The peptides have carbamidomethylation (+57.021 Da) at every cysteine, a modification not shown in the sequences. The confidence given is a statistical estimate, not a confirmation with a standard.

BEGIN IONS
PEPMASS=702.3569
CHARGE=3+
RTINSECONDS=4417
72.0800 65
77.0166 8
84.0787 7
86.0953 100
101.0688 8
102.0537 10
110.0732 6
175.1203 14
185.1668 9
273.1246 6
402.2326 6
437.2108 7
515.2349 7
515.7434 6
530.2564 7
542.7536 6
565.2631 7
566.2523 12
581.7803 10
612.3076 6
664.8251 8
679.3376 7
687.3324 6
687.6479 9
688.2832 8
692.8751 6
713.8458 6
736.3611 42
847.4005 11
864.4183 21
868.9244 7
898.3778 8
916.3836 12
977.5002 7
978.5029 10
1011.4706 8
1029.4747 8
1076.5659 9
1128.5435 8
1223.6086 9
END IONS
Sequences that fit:
1. EKDEADEVLVIQGIEFDR (confidence 99%)
Chemical formula: C91H145N23O34
Monoisotopic mass: 2104.0324 Da
Precursor mass error: +7.8 ppm
Matched intensity: 77%
Protein: Polyphenol oxidase (L484_012131, W9RDC2)
Residues: 495-512
Neutral mass: 2104.049 Da
Residues the ladder does not order: E1-D6, E7-V8, F16-D17
What each peak is: 72.0800 = imm. V; 86.0953 = imm. L/I; 101.0688 = imm. Q; 102.0537 = a1; 175.1203 = y1; 273.1246 = y2-NH3; 437.2108 = y3; 515.2349 = b9(2+); 566.2523 = y4; 612.3076 = b11-H2O(2+); 679.3376 = y5; 688.2832 = b6; 713.8458 = b13(2+); 736.3611 = y6; 847.4005 = y7-NH3; 864.4183 = y7; 898.3778 = b8-H2O; 916.3836 = b8; 977.5002 = y8; 1011.4706 = b9-H2O; 1029.4747 = b9; 1076.5659 = y9; 1128.5435 = b10; 1223.6086 = b11-H2O

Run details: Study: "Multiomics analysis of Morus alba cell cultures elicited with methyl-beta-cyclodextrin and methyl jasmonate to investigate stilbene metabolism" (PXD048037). The biological source of the sample is Morus alba. Sample details: material: suspension culture cells; extract: total protein, phenol extraction, tryptic digest; treatment: control (unelicited); time: 72 h. Protein cleavage by trypsin. Spectra were recorded on 6550 iFunnel Q-TOF LC/MS using CID fragmentation.